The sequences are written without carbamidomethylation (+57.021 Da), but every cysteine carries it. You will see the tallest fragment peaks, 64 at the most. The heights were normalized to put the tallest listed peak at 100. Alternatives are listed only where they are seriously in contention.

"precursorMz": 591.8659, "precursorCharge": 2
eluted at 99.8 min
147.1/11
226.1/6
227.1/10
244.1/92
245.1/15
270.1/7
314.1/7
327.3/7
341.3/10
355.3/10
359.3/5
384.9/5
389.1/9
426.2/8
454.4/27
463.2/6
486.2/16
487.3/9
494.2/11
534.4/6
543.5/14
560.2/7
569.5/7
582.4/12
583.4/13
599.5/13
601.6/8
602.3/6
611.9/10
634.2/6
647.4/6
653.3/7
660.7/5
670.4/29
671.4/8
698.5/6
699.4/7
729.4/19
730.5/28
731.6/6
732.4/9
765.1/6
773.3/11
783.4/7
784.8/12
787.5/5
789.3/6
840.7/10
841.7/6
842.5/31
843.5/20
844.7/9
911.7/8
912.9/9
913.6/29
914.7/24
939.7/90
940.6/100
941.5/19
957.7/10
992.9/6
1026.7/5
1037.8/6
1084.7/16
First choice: VGIALKPFLPQ (0.99)
PTMs: none; Calculated mass: 1181.7172 Da; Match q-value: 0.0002; Protein's organism: Homo sapiens; Precursor neutral mass: 1181.717 Da
Labelled peaks: y(2) 244.1, b(9) 939.7, y(7) 842.5, y(8) 913.6, b(5) 454.4, y(7)+i 843.5, y(6) 729.4, b(6) 582.4, y(1) 147.1, b(4) 341.3, y(2)-NH3 227.1, b(3) 270.1, y(2)-H2O 226.1, y(9) 1026.7

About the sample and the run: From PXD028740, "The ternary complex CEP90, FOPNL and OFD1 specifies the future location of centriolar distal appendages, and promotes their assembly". Organism(s): Homo sapiens. The sample: strain: HEK293 Flp-In T-REx; material: centrosome-nucleus complexes; extract: streptavidin pull-down (BioID). The protease used was trypsin. These are CID spectra acquired on Orbitrap Fusion. Low-resolution MS/MS; allow 0.5 m/z on fragment masses.